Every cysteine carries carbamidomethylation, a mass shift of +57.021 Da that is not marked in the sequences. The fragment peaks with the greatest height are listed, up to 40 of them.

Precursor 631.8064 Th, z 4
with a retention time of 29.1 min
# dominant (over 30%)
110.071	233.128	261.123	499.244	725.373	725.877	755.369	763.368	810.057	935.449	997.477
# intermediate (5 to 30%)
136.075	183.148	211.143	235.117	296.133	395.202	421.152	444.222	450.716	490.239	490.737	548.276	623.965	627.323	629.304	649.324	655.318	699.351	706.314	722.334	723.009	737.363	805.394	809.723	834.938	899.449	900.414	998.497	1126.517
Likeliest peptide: PYVSAHPYCPLIEPHNTSTAGGR (99%)
Mods: only the fixed ones | Elemental formula: C111H166N32O34S | Error: +0.0 ppm | Explained intensity: 87% | Bonds covered: 12 of 22 | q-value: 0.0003 | Measured neutral mass: 2523.196 Da | Termini: one end was not made by the enzyme | Residues whose order the peaks leave open: V3-H6, P7-Y8, P10-I12, S18-T19, A20-R23
What each peak is: immonium H at 110.071; immonium Y at 136.075; internal PL-CO at 183.148; internal PL at 211.143; a2 at 233.128; internal HP at 235.117; b2 at 261.123; internal SAH at 296.133; internal VSAH at 395.202; internal PYC at 421.152; y5-NH3 at 444.222; y9²⁺ at 450.716; y10-H2O²⁺ at 490.239; y10-NH3²⁺ at 490.737; y10²⁺ at 499.244; y6 at 548.276; y17³⁺ at 623.965; a6 at 627.323; y7 at 649.324; b6 at 655.318; b19³⁺ at 722.334; y14²⁺ at 725.373; y14²⁺+i at 725.877; y21³⁺ at 755.369; y8 at 763.368; y15²⁺ at 805.394; y22³⁺ at 809.723; y22³⁺+i at 810.057; y9 at 900.414; y17²⁺ at 935.449; y10 at 997.477; y11 at 1126.517

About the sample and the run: Sample conditions: run type: standard; material: synthetic tryptic peptide pool. The spectra come from Orbitrap Fusion ETD, and fragmentation was by HCD. Material: synthetic peptides.